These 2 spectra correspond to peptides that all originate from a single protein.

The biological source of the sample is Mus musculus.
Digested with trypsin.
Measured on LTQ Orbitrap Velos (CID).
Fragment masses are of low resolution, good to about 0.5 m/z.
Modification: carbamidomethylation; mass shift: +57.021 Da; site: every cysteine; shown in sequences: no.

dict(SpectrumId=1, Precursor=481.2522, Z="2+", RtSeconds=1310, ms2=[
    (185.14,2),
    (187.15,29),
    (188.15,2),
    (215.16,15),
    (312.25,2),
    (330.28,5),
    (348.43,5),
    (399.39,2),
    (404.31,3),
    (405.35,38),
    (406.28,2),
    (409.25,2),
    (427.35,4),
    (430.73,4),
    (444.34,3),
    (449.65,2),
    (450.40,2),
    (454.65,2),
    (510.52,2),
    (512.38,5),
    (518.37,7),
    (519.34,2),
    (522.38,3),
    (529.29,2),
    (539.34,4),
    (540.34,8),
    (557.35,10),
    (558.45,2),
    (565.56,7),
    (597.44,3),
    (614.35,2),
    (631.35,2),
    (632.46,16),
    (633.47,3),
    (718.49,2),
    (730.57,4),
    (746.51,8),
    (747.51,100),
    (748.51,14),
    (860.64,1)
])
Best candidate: TLDNLGYR[+10.0083]
Probability correct: 99%
Peak assignments: 185.14 -> y1 | 348.43 -> y2 | 405.35 -> y3 | 518.37 -> y4 | 632.46 -> y5 | 747.51 -> y6 | 215.16 -> b2 | 444.34 -> b4 | 557.35 -> b5 | 312.25 -> b3-H2O | 427.35 -> b4-NH3 | 539.34 -> b5-H2O | 540.34 -> b5-NH3 | 597.44 -> b6-NH3 | 187.15 -> a2 | 406.28 -> y3 M+1 | 519.34 -> y4 M+1 | 558.45 -> b5 M+1 | 633.47 -> y5 M+1 | 748.51 -> y6 M+1

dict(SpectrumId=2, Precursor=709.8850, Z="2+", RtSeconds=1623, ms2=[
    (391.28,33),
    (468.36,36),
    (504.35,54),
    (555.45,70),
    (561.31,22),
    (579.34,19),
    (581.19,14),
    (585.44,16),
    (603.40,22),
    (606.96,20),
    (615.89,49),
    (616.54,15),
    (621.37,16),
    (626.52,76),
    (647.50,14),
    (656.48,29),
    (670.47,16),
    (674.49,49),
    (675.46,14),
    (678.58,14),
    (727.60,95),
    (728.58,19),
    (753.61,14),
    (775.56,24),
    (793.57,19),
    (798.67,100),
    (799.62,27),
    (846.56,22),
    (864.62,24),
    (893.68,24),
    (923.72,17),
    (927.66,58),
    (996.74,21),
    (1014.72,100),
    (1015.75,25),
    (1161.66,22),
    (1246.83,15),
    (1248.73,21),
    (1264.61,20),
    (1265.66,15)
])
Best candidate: GLSFSEATASTLVK[+8.0142]
Probability correct: 99%
Peak assignments: 468.36 -> y4 | 555.45 -> y5 | 626.52 -> y6 | 727.60 -> y7 | 798.67 -> y8 | 927.66 -> y9 | 1014.72 -> y10 | 1161.66 -> y11 | 1248.73 -> y12 | 621.37 -> b6 | 793.57 -> b8 | 864.62 -> b9 | 1264.61 -> b13 | 996.74 -> y10-H2O | 603.40 -> b6-H2O | 674.49 -> b7-H2O | 775.56 -> b8-H2O | 846.56 -> b9-H2O | 1246.83 -> b13-H2O | 675.46 -> b7-H2O M+1 | 728.58 -> y7 M+1 | 799.62 -> y8 M+1 | 1015.75 -> y10 M+1 | 1265.66 -> b13 M+1

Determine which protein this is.
Gamma-adducin (Add3, Q9QYB5).

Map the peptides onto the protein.
GLSFSEATASTLVK (178-191), TLDNLGYR (377-384).

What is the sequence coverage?
The peptides cover 22 of the 706 residues, i.e. 3%.